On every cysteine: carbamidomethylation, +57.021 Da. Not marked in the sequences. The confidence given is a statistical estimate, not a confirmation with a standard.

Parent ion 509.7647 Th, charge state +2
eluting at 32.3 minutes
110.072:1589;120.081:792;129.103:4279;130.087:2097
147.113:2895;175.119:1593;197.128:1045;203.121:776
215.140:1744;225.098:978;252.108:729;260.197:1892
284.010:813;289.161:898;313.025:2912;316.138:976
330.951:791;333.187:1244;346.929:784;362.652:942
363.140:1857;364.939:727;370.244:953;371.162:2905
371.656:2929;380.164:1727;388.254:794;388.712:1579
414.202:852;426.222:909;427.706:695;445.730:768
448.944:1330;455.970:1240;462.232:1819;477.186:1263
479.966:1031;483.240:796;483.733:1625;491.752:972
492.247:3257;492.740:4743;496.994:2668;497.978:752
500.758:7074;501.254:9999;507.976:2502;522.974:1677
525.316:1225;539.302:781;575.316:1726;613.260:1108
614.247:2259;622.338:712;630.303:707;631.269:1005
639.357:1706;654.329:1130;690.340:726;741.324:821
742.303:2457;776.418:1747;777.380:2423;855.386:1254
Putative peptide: QNHNHQLK (confidence 99%)
Modifications: none; Formula: C42H67N17O13; Mass error: +4.3 ppm; Intensity explained: 56%; Bond coverage: 7 of 7; Measured neutral mass: 1017.515 Da; Order not fixed by the main ion series: none
What each peak is: 110.072 immonium H | 129.103 y1-H2O | 130.087 y1-NH3 | 147.113 y1 | 225.098 b2-H2O | 252.108 internal-NH | 260.197 y2 | 316.138 b5(2+) | 363.140 b3-NH3 | 370.244 y3-H2O | 371.162 b6-H2O(2+) | 371.656 b6-NH3(2+) | 380.164 b3 | 388.254 y3 | 388.712 y6(2+) | 427.706 b7-H2O(2+) | 445.730 y7(2+) | 477.186 b4-NH3 | 500.758 precursor-H2O(2+) | 501.254 precursor-NH3(2+) | 525.316 y4 | 613.260 b5-H2O | 614.247 b5-NH3 | 622.338 y5-NH3 | 631.269 b5 | 639.357 y5 | 741.324 b6-H2O | 742.303 b6-NH3 | 776.418 y6 | 855.386 b7-NH3

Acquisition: The origin of the sample is Homo sapiens. The fragments were produced by HCD.